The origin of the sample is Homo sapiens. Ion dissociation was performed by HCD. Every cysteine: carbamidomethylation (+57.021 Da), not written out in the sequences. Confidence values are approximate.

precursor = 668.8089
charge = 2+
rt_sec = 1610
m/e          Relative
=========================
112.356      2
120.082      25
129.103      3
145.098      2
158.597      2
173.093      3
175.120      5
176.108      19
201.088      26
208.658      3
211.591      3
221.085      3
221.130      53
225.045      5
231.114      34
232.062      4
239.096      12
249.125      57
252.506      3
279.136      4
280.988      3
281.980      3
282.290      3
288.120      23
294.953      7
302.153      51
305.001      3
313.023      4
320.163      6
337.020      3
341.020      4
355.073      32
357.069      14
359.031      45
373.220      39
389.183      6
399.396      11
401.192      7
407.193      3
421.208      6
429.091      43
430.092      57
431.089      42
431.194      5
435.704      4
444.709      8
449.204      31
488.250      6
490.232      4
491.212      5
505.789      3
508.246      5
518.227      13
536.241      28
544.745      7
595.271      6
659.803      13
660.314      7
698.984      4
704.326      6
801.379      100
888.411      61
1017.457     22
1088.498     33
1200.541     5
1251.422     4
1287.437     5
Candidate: FTAESPSEDPTR (confidence 99%)
Mods: none
Calculated monoisotopic mass: 1335.5943 Da
Share of listed intensity explained: 64%
Protein's organism: Homo sapiens
Neutral mass: 1335.603 Da
Interpreted peaks: 175.120 is y_1 +R | 373.220 is y_3 +PT | 488.250 is y_4 +D | 704.326 is y_6 +SE | 801.379 is y_7 +P | 401.192 is y_7^2 | 888.411 is y_8 +S | 444.709 is y_8^2 | 1017.457 is y_9 +E | 1088.498 is y_10 +A | 544.745 is y_10^2 | 595.271 is y_11^2 +T | 249.125 is b_2 +FT | 320.163 is b_3 +A | 449.204 is b_4 +E | 536.241 is b_5 +S | 435.704 is y_8-H2O^2 | 231.114 is b_2-H2O | 302.153 is b_3-H2O | 431.194 is b_4-H2O | 518.227 is b_5-H2O | 221.130 is a_2 | 421.208 is a_4 | 508.246 is a_5 | 659.803 is precursor-H2O^2 | 145.098 is int(TA-CO) | 173.093 is int(TA) | 201.088 is int(AE) | 288.120 is int(AES) | 120.082 is imm. F